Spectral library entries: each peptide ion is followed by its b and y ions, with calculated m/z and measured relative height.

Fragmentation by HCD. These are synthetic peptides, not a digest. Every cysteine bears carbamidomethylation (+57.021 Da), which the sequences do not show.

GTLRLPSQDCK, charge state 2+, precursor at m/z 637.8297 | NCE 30
147.113 0.220 <y1+>
159.076 0.030 <b2+>
307.143 0.920 <y2+>
422.170 0.140 <y3+>
428.262 0.140 <b4+>
484.762 0.010 <b9++>
502.253 0.020 <y8++>
541.346 0.210 <b5+>
558.795 0.040 <y9++>
564.777 0.020 <b10++>
609.319 0.040 <y10++>
725.430 0.080 <b7+>
734.314 0.230 <y6+>
847.398 0.090 <y7+>
853.489 0.170 <b8+>
968.516 1.000 <b9+>
1003.499 0.020 <y8+>
1128.547 0.140 <b10+>

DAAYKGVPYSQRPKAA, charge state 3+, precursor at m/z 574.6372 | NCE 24
161.092 0.290 <y2+>
187.071 0.380 <b2+>
258.108 0.470 <b3+>
353.182 0.030 <b7++>
379.219 0.170 <y7++>
386.240 0.090 <y4+>
401.708 0.320 <b8++>
421.172 0.160 <b4+>
509.277 1.000 <y9++>
542.341 0.050 <y5+>
549.267 0.060 <b5+>
558.812 0.070 <y10++>
587.322 0.760 <y11++>
606.288 0.080 <b6+>
651.370 0.720 <y12++>
668.836 0.170 <b12++>
670.399 0.170 <y6+>
705.357 0.700 <b7+>
732.902 0.540 <y13++>
757.432 0.440 <y7+>
768.420 0.680 <y14++>
781.410 0.650 <b14++>
816.928 0.070 <b15++>
920.495 0.130 <y8+>
965.473 0.060 <b9+>
1017.548 0.120 <y9+>

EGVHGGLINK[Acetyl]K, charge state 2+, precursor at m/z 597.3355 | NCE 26
147.113 0.480 <y1+>
187.071 0.040 <b2+>
286.140 0.030 <b3+>
317.218 0.520 <y2+>
423.199 0.220 <b4+>
431.261 0.150 <y3+>
454.769 1.000 <y8++>
480.220 0.040 <b5+>
504.303 0.130 <y9++>
532.814 0.270 <y10++>
544.345 0.080 <y4+>
650.326 0.080 <b7+>
714.451 0.110 <y6+>
763.410 0.130 <b8+>
771.472 0.620 <y7+>
908.531 0.150 <y8+>

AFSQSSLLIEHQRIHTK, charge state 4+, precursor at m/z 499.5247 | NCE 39
147.113 0.870 <y1+>
219.113 0.560 <b2+>
248.160 0.560 <y2+>
306.145 0.120 <b3+>
385.219 0.250 <y3+>
434.203 0.090 <b4+>
460.265 0.660 <y7++>
498.303 0.090 <y4+>
524.786 0.490 <y8++>
581.328 1.000 <y9++>
637.870 0.780 <y10++>
654.405 0.320 <y5+>
694.412 0.300 <y11++>
737.928 0.250 <y12++>
781.444 0.560 <y13++>
782.463 0.550 <y6+>
919.522 0.650 <y7+>
1048.565 0.740 <y8+>
1161.649 0.380 <y9+>
1274.733 0.200 <y10+>

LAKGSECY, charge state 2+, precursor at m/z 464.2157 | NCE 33
182.081 1.000 <y1+>
185.128 0.174 <b2+>
293.663 0.070 <b6++>
313.223 0.047 <b3+>
342.112 0.430 <y2+>
370.245 0.105 <b4+>
373.679 0.035 <b7++>
457.277 0.116 <b5+>
586.320 0.500 <b6+>
743.303 0.535 <y6+>
746.350 0.244 <b7+>
814.340 0.512 <y7+>

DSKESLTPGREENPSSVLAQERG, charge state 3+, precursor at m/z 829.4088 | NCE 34
203.066 0.040 <b2+>
232.140 0.140 <y2+>
331.161 0.070 <b3+>
361.183 0.040 <y3+>
460.204 0.240 <b4+>
489.242 0.080 <y4+>
547.236 0.080 <b5+>
560.279 0.230 <y5+>
660.320 0.050 <b6+>
673.363 0.240 <y6+>
772.431 0.090 <y7+>
814.903 0.060 <y15++>
859.463 0.160 <y8+>
863.429 1.000 <y16++>
913.953 0.480 <y17++>
946.495 0.120 <y9+>
970.495 0.290 <y18++>
1014.011 0.980 <y19++>
1043.548 0.290 <y10+>
1078.533 0.730 <y20++>
1157.591 0.100 <y11+>
1415.676 0.030 <y13+>

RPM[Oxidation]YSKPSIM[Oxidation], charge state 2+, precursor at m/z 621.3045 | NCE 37
166.053 1.000 <y1+>
254.161 0.058 <b2+>
279.137 0.435 <y2+>
366.169 0.072 <y3+>
401.197 0.058 <b3+>
438.723 0.159 <b7++>
463.222 0.478 <y4+>
482.239 0.159 <b8++>
538.781 0.101 <b9++>
564.260 0.101 <b4+>
651.292 0.304 <b5+>
779.387 0.768 <b6+>
963.472 0.101 <b8+>

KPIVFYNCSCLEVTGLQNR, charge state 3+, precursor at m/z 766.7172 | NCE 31
175.119 0.240 <y1+>
226.155 0.060 <b2+>
289.162 0.060 <y2+>
339.239 0.080 <b3+>
344.690 0.050 <y6++>
417.220 0.150 <y3+>
438.307 0.150 <b4+>
530.305 0.130 <y4+>
585.376 0.130 <b5+>
587.326 0.680 <y5+>
688.374 1.000 <y6+>
748.439 0.130 <b6+>
787.442 0.680 <y7+>
862.482 0.100 <b7+>
916.485 0.620 <y8+>
1022.513 0.050 <b8+>
1029.569 0.220 <y9+>
1109.545 0.100 <b9+>
1189.599 0.100 <y10+>
1269.575 0.060 <b10+>
1276.631 0.050 <y11+>
1511.702 0.050 <b12+>

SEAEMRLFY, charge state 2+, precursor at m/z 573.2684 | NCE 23
182.081 0.380 <y1+>
217.082 0.760 <b2+>
288.119 0.190 <b3+>
329.150 0.190 <y2+>
352.655 0.020 <b6++>
409.197 0.070 <b7++>
417.162 0.100 <b4+>
442.234 0.020 <y3+>
465.231 0.080 <y7++>
482.731 0.160 <b8++>
529.752 0.020 <y8++>
548.202 0.020 <b5+>
598.335 0.120 <y4+>
704.303 0.090 <b6+>
729.375 0.290 <y5+>
817.387 0.290 <b7+>
858.418 0.300 <y6+>
929.455 1.000 <y7+>
964.456 0.400 <b8+>